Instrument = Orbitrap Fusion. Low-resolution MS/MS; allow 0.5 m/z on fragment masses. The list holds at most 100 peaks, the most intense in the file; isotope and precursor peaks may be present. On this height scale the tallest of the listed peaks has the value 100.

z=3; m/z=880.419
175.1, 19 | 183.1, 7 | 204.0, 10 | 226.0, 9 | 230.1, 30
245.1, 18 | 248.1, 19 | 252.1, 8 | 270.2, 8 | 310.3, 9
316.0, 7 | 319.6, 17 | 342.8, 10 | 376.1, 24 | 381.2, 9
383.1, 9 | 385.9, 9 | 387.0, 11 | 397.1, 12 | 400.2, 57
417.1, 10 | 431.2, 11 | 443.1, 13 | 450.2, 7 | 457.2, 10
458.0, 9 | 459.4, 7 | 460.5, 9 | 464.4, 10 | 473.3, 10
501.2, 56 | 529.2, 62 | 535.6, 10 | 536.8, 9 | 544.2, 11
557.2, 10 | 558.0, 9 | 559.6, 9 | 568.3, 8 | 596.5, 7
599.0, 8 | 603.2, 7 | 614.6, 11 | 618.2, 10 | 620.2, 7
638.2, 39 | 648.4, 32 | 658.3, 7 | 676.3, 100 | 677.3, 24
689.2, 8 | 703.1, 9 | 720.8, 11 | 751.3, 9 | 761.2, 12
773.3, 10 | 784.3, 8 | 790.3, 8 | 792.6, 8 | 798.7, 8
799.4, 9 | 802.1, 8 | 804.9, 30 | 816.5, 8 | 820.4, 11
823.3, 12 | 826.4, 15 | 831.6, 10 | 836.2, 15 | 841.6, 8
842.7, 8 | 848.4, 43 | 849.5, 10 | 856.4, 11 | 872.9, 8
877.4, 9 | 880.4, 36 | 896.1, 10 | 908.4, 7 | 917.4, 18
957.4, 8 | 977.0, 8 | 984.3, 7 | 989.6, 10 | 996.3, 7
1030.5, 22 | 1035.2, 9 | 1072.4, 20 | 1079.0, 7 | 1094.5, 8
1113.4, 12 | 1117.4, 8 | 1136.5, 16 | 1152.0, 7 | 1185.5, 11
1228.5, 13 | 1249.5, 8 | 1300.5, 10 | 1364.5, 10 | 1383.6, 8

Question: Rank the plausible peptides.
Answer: [TMT6plex]-GLEFPM[Oxidation]TDLDM[Oxidation]LS[Phospho]PIHTPQR, probability 0.99

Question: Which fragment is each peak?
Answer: y1 175.1, y4 501.2, y5 638.2, y6 751.3, y6^2 376.1, y7 848.4, b3 529.2, b4 676.3, b5 773.3, b8 1136.5, b9 1249.5, y8-98 917.4, y8-98^2 459.4, y9-98 1030.5, b4-18 658.3, b2 or y3 400.2, b14-98^2 or b13^2 896.1, b4 iso1 677.3, y7 iso1 849.5

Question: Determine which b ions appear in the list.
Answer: b3, b4, b5, b8 and b9.